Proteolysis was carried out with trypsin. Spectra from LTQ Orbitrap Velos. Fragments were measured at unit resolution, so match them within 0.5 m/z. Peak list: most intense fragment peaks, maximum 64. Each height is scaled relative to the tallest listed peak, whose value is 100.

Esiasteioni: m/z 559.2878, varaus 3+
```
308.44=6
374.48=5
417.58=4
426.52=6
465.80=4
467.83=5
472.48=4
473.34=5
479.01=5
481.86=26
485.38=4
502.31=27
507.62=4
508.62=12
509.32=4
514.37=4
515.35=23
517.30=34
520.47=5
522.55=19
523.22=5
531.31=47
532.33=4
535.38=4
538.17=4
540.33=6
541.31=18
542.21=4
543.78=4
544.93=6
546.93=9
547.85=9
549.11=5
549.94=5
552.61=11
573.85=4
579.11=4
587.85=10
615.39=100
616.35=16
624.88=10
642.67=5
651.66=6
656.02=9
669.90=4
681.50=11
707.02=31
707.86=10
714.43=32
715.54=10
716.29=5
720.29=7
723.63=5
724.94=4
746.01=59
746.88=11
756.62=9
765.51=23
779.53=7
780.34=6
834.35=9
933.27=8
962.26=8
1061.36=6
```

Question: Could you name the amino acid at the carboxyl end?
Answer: Lysine [K].

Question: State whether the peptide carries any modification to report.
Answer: Yes. Reportable: methylthio (MMTS) blocking on C6.

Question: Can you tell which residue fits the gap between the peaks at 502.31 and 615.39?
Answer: The peaks are 113.08 apart, matching leucine or isoleucine (L/I) with residue mass 113.08.

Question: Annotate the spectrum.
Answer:
  615.39 y5
  531.31 b9 2+
  714.43 y6
  707.02 b12-H2O 2+
  502.31 y4
  481.86 b8 2+
  765.51 b13 2+
  616.35 y5 iso1
  587.85 b10 2+
  715.54 y6 iso1
  756.62 b13-H2O 2+
  834.35 b7
  962.26 b8
  720.29 b6
  1061.36 b9
  479.01 y8 2+
  724.94 y12 2+

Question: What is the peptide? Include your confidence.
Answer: {"VKDDLC(+45.99)NQVIQQVK": "99%"}

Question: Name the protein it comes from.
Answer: Protein kinase C and casein kinase substrate in neurons protein 2 (BEMITA_LOCUS13880, A0A9P0ALF1), residues 162 to 175.